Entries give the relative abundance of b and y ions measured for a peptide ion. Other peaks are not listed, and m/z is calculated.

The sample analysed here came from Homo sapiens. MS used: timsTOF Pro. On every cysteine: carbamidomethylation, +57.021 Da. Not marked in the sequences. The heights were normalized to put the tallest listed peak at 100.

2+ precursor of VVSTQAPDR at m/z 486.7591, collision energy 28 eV
m/z 458.236; height 49; ann y(4)
m/z 515.282; height 58; ann b(5)
m/z 586.294; height 71; ann y(5)
m/z 586.320; height 60; ann b(6)
m/z 687.342; height 68; ann y(6)
m/z 774.374; height 100; ann y(7)
m/z 873.442; height 50; ann y(8)

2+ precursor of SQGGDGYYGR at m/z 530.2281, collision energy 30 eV
m/z 558.267; height 100; ann y(4)
m/z 615.289; height 75; ann y(5)
m/z 730.315; height 41; ann y(6)
m/z 787.337; height 48; ann y(7)
m/z 844.358; height 96; ann y(8)

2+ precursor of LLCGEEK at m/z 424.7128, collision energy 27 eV
m/z 276.155; height 73; ann y(2)
m/z 405.198; height 89; ann y(3)
m/z 444.228; height 26; ann b(4)
m/z 462.219; height 58; ann y(4)
m/z 573.270; height 100; ann b(5)
m/z 622.250; height 34; ann y(5)
m/z 735.334; height 72; ann y(6)